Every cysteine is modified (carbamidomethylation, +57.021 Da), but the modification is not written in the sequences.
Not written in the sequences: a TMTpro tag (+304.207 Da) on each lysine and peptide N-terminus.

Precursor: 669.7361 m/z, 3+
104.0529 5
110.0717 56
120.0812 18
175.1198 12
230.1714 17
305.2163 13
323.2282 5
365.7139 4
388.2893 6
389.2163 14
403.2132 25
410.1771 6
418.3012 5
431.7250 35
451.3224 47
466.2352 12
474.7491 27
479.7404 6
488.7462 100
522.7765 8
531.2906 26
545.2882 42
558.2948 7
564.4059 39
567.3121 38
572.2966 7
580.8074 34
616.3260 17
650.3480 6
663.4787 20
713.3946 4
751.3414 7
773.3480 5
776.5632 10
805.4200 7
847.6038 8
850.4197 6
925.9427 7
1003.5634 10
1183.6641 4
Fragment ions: 451.3224 -> y1, 564.4059 -> y2, 663.4787 -> y3, 776.5632 -> y4, 847.6038 -> y5, 567.3121 -> b2, 805.4200 -> b4, 403.2132 -> b4²⁺, 431.7250 -> b5²⁺, 488.7462 -> b6²⁺, 545.2882 -> b7²⁺, 580.8074 -> b8²⁺, 616.3260 -> b9²⁺, 650.3480 -> b3-H2O, 479.7404 -> b6-H2O²⁺, 572.2966 -> b8-NH3²⁺, 713.3946 -> b11-H2O²⁺, 410.1771 -> int. THGN, 110.0717 -> imm H, 120.0812 -> imm F, 305.2163 -> intact tag
Assignment: FDTHGNLAALVLK, very high, 99%
Molecular formula: C80[13C]14H153N19[15N]4O24; Theoretical neutral mass: 2006.1810 Da; Error: +2.7 ppm; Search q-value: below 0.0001; Source protein: Protein dispatched homolog 2 (Disp2, Q8CIP5); Residues: 849-861; Precursor neutral mass: 2006.186 Da

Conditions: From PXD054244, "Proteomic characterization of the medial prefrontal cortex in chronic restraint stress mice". organism=Mus musculus. Recorded for this sample: material: medial prefrontal cortex. The sample was digested using trypsin. Mass spectrometer used: Orbitrap Fusion Lumos.